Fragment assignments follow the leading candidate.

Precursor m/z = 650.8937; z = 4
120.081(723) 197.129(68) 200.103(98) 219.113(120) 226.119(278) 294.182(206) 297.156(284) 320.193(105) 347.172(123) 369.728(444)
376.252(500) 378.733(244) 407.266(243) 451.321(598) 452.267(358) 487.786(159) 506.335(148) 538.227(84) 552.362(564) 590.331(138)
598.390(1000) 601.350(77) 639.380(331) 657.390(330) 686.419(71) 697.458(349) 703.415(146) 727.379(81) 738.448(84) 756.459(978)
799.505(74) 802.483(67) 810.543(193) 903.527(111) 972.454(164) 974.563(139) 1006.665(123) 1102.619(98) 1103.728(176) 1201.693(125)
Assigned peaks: 451.321 [y(1) +K[+304.2071]]; 598.390 [y(2) +F]; 697.458 [y(3) +V]; 810.543 [y(4) +L]; 1006.665 [y(6) +PV]; 552.362 [y(7)²⁺ +P]; 376.252 [b(1) +[+304.2071]-A]; 657.390 [b(4) +PPS]; 756.459 [b(5) +V]; 903.527 [b(6) +F]; 974.563 [b(7) +A]; 1102.619 [b(8) +Q]; 1201.693 [b(9) +V]; 639.380 [b(4)-H2O]; 738.448 [b(5)-H2O]; 197.129 [int. VP]; 200.103 [int. AQ]; 219.113 [int. FA]; 226.119 [int. PQ]; 294.182 [int. PPV]; 297.156 [int. PQA]; 347.172 [int. FAQ]; 407.266 [int. PPVL]; 506.335 [int. PPVLV]; 590.331 [int. PQAPPV]; 120.081 [imm(F)]
Possible peptides:
1. [+304.2071]-APPSVFAQVPQAPPVLVFK[+304.2071] 99%
PTMs: a TMTpro tag on the N-terminus and a TMTpro tag on K19; Formula: C113[13C]14H200N24[15N]4O29; Monoisotopic mass: 2599.5387 Da; Precursor error: +2.7 ppm; Bond coverage: 13 of 18; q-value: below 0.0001; Source protein: Aspartate aminotransferase, cytoplasmic (Got1, P05201); Location: 2-20; Order taken from the database: P2-S4, P10-A12, P14-V15

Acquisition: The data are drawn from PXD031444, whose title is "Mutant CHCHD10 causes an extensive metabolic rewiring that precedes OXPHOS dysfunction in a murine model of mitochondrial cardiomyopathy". The analysed material came from Mus musculus. Experimental condition: material: heart. Protease used: trypsin. Setup: Orbitrap Fusion Lumos, HCD.